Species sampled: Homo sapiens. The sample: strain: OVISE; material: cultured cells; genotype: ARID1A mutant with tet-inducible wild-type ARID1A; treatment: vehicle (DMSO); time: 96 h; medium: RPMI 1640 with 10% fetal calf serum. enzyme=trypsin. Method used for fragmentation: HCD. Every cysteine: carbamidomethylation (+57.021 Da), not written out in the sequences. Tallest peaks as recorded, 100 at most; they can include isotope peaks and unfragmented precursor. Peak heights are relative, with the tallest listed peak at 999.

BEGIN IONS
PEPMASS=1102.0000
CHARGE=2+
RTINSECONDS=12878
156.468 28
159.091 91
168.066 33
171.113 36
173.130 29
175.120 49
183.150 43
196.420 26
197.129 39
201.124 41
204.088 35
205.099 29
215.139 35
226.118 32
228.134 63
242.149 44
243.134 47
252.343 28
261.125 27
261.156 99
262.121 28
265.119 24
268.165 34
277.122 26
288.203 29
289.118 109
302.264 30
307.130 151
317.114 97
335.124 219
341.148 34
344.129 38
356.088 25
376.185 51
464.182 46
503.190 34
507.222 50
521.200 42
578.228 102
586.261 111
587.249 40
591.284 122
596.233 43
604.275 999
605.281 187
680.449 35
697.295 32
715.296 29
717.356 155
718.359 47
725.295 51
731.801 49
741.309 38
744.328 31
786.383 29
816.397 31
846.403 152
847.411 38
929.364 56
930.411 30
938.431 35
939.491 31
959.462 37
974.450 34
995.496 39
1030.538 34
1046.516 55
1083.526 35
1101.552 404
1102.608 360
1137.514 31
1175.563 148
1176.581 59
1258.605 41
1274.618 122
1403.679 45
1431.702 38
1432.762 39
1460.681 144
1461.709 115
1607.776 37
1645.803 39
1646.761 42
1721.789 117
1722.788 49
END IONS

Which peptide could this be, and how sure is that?
(+42.01)-EYFGGFGEVESIELPMDNK, probability 99%

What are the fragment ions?
261.156: y2
376.185: y3
507.222: y4
604.275: y5
717.356: y6
846.403: y7
1046.516: y9
1175.563: y10
1274.618: y11
1403.679: y12
1460.681: y13
1607.776: y14
1721.789: y16
335.124: b2
596.233: b5
929.364: b8
586.261: y5-H2O
587.249: y5-NH3
1646.761: y15-H2O
317.114: b2-H2O
464.182: b3-H2O
521.200: b4-H2O
578.228: b5-H2O
725.295: b6-H2O
307.130: a2
173.130: int(SI-CO)
201.124: int(SI)
205.099: int(FG)
215.139: int(IE-CO)
243.134: int(IE)
262.121: int(FGG)
344.129: int(PMD)
605.281: y5 M+1
718.359: y6 M+1
847.411: y7 M+1
1722.788: y16 M+1